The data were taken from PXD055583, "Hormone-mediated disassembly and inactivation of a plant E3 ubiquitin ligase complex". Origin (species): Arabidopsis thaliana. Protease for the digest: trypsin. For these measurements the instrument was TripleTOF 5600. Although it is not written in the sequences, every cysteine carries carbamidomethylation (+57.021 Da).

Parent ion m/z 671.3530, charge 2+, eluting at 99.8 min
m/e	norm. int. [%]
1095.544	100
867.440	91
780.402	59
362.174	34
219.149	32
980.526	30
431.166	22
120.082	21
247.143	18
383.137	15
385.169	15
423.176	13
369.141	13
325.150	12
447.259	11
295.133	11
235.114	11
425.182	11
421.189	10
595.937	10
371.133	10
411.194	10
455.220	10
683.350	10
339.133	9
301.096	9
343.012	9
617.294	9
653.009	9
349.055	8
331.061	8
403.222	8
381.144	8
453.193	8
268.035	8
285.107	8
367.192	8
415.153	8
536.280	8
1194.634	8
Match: FVDISPFVFDR (prob. 99%)
Theoretical neutral mass: 1340.6765 Da | Mass error: +11.1 ppm | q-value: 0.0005
Ions assigned: 536.280 (y4), 683.350 (y5), 780.402 (y6), 867.440 (y7), 980.526 (y8), 1095.544 (y9), 1194.634 (y10), 247.143 (b2), 362.174 (b3), 219.149 (a2), 120.082 (imm. F)